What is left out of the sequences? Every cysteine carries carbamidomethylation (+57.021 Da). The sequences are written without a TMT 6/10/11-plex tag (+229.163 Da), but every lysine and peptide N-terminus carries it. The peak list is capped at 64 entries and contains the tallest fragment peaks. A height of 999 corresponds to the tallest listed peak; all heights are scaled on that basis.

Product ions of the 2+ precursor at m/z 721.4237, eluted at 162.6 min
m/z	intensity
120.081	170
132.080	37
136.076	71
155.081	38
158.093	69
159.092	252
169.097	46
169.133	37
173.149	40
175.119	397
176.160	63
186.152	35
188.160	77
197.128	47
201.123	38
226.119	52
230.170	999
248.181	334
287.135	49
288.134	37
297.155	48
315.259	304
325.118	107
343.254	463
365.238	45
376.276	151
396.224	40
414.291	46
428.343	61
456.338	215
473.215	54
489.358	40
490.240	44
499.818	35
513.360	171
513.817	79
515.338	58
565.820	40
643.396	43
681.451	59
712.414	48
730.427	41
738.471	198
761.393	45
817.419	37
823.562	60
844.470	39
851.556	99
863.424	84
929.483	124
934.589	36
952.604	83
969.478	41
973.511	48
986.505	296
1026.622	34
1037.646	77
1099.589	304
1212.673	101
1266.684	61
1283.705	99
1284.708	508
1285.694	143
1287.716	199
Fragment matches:
y1 175.119
y3 490.240
y6 761.393
y8 929.483
y9 986.505
y10 1099.589
b1 343.254
b2 456.338
b3 513.360
b5 681.451
b6 738.471
b7 851.556
b8 952.604
y1-NH3 158.093
y2-NH3 287.135
y3-NH3 473.215
y9-NH3 969.478
b8-H2O 934.589
a1 315.259
a2 428.343
a7 823.562
precursor-H2O++ 712.414
internal-GP 155.081
internal-PA 169.097
internal-GPA 226.119
internal-TW 288.134
W immonium 159.092
cleaved tag 230.170
Assignment: LLGPAGLTWER
Confidence in the match: 99%
Alternatives: none found
PTMs: only the fixed ones
Molecular formula: C64[13C]4H109N16[15N]O17
Intensity explained: 60%
Backbone bonds with an ion: 8 of 10
Order not shown by the fragments: P4-A5, W9-E10

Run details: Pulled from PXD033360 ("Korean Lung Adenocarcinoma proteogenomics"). Species of origin: Homo sapiens. Recorded for this sample: material: lung tissue; clinical group: never-smoker lung adenocarcinoma without EGFR or ALK alteration; extract: tryptic peptides, high-pH reversed-phase fraction, global proteome; fraction: 22. Digested with trypsin. Instrument and fragmentation method: Q Exactive, HCD.